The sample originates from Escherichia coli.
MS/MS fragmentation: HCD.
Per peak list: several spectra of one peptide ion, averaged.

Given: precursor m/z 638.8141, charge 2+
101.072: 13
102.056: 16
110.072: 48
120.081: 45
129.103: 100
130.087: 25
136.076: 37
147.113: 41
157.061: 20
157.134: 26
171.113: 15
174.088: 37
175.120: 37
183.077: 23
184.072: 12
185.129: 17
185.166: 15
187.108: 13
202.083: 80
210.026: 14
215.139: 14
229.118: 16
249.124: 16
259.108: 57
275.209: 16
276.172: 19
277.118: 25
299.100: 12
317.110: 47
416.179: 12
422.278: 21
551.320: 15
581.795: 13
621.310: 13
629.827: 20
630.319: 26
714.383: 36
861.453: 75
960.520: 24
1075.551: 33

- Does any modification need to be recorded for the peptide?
  No reportable modification.

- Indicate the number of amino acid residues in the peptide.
  Residues: 10.

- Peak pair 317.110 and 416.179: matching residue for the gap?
  For a gap of 99.069, the match is valine (V), with residue mass 99.068.

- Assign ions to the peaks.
  102.056 → imm. E
120.081 → imm. F
129.103 → y(1)-H2O
130.087 → y(1)-NH3
136.076 → imm. Y
147.113 → y(1)
174.088 → a(2)
184.072 → b(2)-H2O
202.083 → b(2)
249.124 → int(EF-CO)
259.108 → int(EF-H2O)
275.209 → y(2)
276.172 → int(FK)
277.118 → int(EF)
299.100 → b(3)-H2O
317.110 → b(3)
416.179 → b(4)
422.278 → y(3)
551.320 → y(4)
581.795 → y(9)++
714.383 → y(5)
861.453 → y(6)
960.520 → y(7)
1075.551 → y(8)

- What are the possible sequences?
  NSDVFYEFKK - 99%